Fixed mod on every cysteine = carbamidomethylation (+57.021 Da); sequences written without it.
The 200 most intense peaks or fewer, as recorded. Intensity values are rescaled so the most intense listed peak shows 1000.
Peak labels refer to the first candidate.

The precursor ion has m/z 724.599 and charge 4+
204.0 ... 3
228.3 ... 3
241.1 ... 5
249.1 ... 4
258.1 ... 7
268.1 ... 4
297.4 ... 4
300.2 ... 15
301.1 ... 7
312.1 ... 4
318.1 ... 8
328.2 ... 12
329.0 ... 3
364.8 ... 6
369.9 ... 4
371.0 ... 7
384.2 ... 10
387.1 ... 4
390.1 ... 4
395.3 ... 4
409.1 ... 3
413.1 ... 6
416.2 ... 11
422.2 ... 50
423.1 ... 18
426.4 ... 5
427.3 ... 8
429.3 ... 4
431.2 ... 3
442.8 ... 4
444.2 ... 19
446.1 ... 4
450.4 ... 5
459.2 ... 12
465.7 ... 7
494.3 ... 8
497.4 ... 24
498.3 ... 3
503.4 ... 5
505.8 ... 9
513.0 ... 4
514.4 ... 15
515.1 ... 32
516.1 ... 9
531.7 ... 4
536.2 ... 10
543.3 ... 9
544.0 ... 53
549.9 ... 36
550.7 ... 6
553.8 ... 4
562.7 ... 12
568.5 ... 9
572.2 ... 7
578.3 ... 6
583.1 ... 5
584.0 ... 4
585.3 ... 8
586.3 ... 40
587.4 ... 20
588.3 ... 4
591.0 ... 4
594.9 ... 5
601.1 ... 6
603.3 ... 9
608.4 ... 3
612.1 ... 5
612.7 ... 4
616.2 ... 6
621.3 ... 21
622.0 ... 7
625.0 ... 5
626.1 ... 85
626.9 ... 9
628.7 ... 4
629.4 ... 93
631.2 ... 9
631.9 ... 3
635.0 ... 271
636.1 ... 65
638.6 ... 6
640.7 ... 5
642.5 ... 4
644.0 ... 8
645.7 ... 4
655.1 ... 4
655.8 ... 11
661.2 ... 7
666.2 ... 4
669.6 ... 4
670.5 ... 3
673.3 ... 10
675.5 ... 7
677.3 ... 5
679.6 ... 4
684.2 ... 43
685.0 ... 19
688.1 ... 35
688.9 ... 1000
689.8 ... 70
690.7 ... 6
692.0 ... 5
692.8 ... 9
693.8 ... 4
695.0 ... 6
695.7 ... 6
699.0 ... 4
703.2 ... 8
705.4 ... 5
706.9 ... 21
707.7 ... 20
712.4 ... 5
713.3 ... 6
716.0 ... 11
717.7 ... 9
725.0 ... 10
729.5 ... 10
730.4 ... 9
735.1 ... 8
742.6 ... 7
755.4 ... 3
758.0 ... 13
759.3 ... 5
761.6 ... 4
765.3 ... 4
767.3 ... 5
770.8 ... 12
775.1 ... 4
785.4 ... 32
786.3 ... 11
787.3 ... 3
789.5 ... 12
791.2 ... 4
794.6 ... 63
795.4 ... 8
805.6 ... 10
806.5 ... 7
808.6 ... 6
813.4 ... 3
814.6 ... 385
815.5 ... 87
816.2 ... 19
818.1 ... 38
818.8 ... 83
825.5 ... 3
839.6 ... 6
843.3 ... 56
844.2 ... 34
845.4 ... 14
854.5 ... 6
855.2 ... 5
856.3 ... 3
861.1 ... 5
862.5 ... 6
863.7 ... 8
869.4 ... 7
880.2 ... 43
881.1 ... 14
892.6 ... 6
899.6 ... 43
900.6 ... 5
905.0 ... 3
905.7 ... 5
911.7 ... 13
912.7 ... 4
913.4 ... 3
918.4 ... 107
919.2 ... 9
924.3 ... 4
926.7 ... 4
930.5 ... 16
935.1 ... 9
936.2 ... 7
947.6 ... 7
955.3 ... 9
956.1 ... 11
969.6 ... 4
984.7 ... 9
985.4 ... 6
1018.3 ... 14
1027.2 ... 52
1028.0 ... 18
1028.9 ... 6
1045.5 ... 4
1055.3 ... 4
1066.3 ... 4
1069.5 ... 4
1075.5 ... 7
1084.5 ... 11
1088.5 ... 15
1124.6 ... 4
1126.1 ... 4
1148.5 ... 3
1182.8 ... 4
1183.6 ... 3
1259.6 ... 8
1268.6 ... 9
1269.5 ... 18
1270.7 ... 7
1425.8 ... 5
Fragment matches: -
Assignment: not identified
Measured neutral mass: 2894.367 Da

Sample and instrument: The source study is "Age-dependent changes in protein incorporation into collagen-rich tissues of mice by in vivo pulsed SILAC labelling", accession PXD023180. Species: Mus musculus. Experimental condition: treatment: pulsed SILAC heavy lysine diet. The proteins had been digested by trypsin. These are CID spectra. Fragment m/z values are accurate only to about 0.5.